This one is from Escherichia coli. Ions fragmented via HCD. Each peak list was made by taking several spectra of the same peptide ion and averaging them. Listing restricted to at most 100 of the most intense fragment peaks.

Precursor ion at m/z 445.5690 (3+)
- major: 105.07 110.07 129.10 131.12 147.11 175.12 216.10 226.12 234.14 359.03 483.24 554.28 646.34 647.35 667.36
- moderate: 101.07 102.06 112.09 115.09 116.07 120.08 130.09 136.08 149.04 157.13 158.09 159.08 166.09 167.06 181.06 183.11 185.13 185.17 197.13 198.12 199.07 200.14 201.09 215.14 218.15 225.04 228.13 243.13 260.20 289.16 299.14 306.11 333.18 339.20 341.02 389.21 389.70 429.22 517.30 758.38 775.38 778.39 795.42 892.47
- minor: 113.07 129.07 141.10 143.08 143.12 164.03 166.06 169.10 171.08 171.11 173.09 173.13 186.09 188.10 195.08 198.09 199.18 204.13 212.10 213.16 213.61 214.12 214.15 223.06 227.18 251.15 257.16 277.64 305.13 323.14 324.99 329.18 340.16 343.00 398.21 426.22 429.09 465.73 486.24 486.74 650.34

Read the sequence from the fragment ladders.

The 3+ precursor at m/z 445.5690 corresponds to a neutral mass of 1333.685 Da.

y series | from C-terminus | start H2O + H+ (19.018):
y1 175.12: +156.10 = R
y? 289.16: +114.04 = a gap consistent with N, or G + G
y? 426.22: +137.06 = H
y? 483.24: +57.02 = G
y? 554.28: +71.04 = A
y? 667.36: +113.08 = L/I
y? 795.42: +128.06 = Q
y? 892.47: +97.05 = P
Remainder from the last y ion to MH+: 442.22 = unidentified residues

b series | from N-terminus | start H+ (1.007):
b2 216.10: +215.09 = perhaps N + T, or Q + S (order unknown)
b3 329.18: +113.08 = L/I

Given the precursor mass, the b ion at 329.18 and the y ion at 892.47 break bonds that are 114.05 apart: N

So far the sequence reads [gap 215.09]LNPQLAGH[gap 114.04]R, with masses in place of the unread parts. L = Leu or Ile.

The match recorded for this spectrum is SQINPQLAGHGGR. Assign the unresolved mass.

Gap 215.09 -> SQ (215.091)
Gap 114.04 -> GG (114.043)
The peptide's calculated mass is 1333.685 Da.

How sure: 99%
Labelled peaks: 216.10 [b2] | 667.36 [y7] | 554.28 [y6] | 110.07 [immonium H] | 175.12 [y1] | 483.24 [y5] | 892.47 [y9] | 795.42 [y8] | 101.07 [immonium Q] | 289.16 [y3] | 158.09 [y1-17] | 112.09 [immonium R-17] | 389.70 [y8-17^2] | 199.07 [b2-17] | 339.20 [internal PQL] | 778.39 [y8-17] | 426.22 [y4] | 340.16 [internal NPQ] | 213.61 [y4^2] | 398.21 [y8^2] | 329.18 [b3] | 188.10 [a2] | 198.09 [b2-18] | 277.64 [y6^2]